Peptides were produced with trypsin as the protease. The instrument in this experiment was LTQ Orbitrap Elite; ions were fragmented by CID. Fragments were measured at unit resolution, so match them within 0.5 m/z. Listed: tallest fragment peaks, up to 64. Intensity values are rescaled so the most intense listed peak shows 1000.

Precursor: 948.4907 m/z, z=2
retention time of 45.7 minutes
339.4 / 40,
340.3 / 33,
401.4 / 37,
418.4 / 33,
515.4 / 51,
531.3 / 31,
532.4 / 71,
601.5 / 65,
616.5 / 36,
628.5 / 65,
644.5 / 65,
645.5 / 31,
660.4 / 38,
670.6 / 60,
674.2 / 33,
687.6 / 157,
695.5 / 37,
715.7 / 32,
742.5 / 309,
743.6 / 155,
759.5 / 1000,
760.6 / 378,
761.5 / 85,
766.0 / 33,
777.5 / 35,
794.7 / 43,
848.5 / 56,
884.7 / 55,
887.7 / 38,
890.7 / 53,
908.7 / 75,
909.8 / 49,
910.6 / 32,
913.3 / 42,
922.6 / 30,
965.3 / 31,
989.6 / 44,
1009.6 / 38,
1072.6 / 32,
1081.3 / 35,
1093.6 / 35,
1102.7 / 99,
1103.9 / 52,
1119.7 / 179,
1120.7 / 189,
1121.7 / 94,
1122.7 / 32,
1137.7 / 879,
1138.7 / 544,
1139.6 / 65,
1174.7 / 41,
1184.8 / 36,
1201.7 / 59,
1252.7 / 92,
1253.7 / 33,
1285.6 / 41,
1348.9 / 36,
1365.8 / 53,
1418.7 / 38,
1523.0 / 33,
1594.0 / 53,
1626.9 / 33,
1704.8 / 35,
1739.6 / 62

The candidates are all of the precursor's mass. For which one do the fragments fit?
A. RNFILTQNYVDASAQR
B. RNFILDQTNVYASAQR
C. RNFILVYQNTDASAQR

Answer: B

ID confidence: near certain
Fragment ions:
401.4 → b3-NH3
418.4 → b3
515.4 → y5-NH3
531.3 → b4
532.4 → y5
616.5 → a5
644.5 → b5
645.5 → b5 13C
695.5 → y6
742.5 → b6-NH3
743.6 → b6-NH3 13C
759.5 → b6
760.6 → b6 13C
777.5 → y7-NH3
887.7 → b7
1009.6 → y9
1102.7 → b9
1103.9 → b9 13C
1119.7 → y10-H2O
1120.7 → y10-NH3
1121.7 → y10-NH3 13C
1137.7 → y10
1138.7 → y10 13C
1184.8 → b10-NH3
1201.7 → b10
1252.7 → y11
1253.7 → y11 13C
1365.8 → y12
1418.7 → b12-NH3
1594.0 → b14
1704.8 → b15-NH3